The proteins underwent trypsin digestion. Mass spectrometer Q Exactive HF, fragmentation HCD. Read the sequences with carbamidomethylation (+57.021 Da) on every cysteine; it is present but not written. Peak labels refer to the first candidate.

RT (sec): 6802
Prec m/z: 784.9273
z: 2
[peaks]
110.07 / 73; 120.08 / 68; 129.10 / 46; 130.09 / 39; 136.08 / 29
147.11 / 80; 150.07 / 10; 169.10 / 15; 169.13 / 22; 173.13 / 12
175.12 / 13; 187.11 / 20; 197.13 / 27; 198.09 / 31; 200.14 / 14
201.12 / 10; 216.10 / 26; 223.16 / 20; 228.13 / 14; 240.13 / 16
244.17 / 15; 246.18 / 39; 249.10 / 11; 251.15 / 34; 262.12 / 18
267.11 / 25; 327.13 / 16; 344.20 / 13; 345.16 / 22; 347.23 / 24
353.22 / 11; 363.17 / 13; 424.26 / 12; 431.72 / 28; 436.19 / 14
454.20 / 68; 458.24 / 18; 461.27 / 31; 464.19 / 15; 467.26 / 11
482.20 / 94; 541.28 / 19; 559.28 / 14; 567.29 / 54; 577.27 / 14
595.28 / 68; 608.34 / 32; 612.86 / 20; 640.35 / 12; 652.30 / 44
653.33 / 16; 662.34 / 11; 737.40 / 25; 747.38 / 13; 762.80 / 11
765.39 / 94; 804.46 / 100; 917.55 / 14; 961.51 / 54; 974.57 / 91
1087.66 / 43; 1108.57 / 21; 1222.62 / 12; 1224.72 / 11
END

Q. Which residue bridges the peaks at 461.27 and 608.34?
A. Here the gap is 147.07, a match for phenylalanine (F) with its residue mass of 147.07.

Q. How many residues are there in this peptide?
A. Length: 15 residues.

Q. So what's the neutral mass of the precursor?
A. 1567.840 Da. Working: subtract the proton mass 1.00728 from the m/z, then multiply by 2.

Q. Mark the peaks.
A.
  804.46 y7
  482.20 b5
  765.39 b8
  974.57 y9
  147.11 y1
  110.07 imm H
  454.20 a5
  120.08 imm F
  595.28 b6
  961.51 b10
  567.29 a6
  129.10 y1-H2O
  652.30 b7
  1087.66 y10
  246.18 y2
  130.09 y1-NH3
  251.15 internal HL
  608.34 y5
  461.27 y4
  431.72 b9 2+
  197.13 internal PV
  216.10 a3
  737.40 a8
  347.23 y3
  169.13 internal PV-CO
  345.16 internal FNT-H2O
  1108.57 b11
  612.86 y11 2+
  223.16 internal HL-CO
  262.12 internal FN
  458.24 internal PVFN
  653.33 b13-H2O 2+
  327.13 b4-H2O
  464.19 b5-H2O
  577.27 b6-H2O
  917.55 y8
  559.28 internal PVFNT
  363.17 internal FNT
  344.20 internal PVF
  747.38 b8-H2O
  1222.62 b12
  173.13 internal TV-CO
  662.34 b13 2+
  1224.72 y11
  201.12 internal TV

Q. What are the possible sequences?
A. GGQ[Deamidated]THLGLPVFNTVK
Chance of being right: 95%